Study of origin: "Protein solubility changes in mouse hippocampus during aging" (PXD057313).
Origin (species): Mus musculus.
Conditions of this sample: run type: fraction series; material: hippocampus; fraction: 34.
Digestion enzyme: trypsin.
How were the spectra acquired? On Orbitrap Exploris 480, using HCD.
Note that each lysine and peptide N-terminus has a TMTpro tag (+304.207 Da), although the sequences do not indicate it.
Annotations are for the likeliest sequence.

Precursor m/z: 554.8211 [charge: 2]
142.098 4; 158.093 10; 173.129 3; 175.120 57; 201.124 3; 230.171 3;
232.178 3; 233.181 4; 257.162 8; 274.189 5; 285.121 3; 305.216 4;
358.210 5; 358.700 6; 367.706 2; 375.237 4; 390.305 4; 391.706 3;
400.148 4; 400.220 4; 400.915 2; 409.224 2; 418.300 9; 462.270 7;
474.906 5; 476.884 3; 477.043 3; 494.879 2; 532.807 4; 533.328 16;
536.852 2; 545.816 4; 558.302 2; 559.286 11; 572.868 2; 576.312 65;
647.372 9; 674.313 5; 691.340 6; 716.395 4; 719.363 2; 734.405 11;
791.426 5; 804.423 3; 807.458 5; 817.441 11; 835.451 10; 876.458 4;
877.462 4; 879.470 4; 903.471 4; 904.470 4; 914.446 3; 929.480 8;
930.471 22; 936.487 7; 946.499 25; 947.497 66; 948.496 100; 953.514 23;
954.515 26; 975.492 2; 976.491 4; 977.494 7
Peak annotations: 175.120 [y1] | 274.189 [y2] | 375.237 [y3] | 462.270 [y4] | 576.312 [y5] | 691.340 [y6] | 418.300 [b1] | 533.328 [b2] | 647.372 [b3] | 734.405 [b4] | 835.451 [b5] | 158.093 [y1-NH3] | 257.162 [y2-NH3] | 358.210 [y3-NH3] | 558.302 [y5-H2O] | 559.286 [y5-NH3] | 674.313 [y6-NH3] | 716.395 [b4-H2O] | 817.441 [b5-H2O] | 390.305 [a1] | 807.458 [a5] | 545.816 [precursor-H2O²⁺] | 305.216 [intact tag]
Rank 1: LDNSTVR
Reliability: 99%
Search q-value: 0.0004 | Residues whose order the peaks leave open: none